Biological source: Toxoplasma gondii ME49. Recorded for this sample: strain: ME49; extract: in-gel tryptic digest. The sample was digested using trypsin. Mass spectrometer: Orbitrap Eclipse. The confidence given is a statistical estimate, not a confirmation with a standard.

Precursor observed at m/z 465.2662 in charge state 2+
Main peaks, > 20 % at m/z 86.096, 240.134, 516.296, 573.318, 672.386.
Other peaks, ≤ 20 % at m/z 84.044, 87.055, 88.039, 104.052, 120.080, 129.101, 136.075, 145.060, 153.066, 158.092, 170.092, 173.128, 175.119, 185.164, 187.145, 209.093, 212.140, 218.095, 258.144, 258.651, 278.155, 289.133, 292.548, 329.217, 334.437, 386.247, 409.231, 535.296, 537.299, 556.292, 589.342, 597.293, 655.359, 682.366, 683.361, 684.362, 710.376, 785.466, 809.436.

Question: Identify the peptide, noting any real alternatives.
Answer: GSLVGPIMR
Confidence: confident

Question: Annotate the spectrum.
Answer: 86.096 = imm(L/I); 104.052 = imm(M); 145.060 = b2; 158.092 = y1-NH3; 175.119 = y1; 240.134 = b3-H2O; 258.144 = b3; 258.651 = y4++; 289.133 = y2-NH3; 516.296 = y4; 556.292 = y5-NH3; 573.318 = y5; 655.359 = y6-NH3; 672.386 = y6; 785.466 = y7

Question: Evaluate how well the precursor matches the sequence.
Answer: Computed m/z 465.2655, giving +1.5 ppm error.

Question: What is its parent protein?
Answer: Formin FRM1 (FRM1, S8F5G6), residues 763 to 771.